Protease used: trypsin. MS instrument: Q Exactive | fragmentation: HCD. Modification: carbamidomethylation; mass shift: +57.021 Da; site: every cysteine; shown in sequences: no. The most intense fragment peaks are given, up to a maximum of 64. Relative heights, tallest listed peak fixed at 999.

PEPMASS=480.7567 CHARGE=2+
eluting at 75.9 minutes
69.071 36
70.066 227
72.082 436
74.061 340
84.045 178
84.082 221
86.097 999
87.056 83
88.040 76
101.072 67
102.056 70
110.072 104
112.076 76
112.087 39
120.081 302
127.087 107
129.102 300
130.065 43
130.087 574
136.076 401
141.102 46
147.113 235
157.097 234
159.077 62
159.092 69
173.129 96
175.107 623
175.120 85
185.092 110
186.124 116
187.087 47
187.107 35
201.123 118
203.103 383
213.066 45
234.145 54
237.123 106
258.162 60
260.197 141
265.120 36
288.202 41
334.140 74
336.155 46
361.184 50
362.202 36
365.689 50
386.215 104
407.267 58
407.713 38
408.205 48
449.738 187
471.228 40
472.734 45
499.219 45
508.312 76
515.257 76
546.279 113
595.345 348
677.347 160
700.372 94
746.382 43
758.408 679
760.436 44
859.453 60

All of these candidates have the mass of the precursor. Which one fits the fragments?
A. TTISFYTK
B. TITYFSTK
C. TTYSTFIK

TTYSTFIK, choice C.

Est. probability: 99%
Matched peaks: 74.061 a1; 84.082 Imm-K-NH3; 86.097 Imm-L/I; 120.081 Imm-F; 129.102 y1-H2O; 130.087 y1-NH3; 136.076 Imm-Y; 147.113 y1; 175.107 a2; 185.092 b2-H2O; 203.103 b2; 237.123 internal TY-CO; 260.197 y2; 265.120 internal TY; 336.155 internal STF; 407.267 y3; 499.219 internal YSTF; 508.312 y4; 595.345 y5; 758.408 y6; 859.453 y7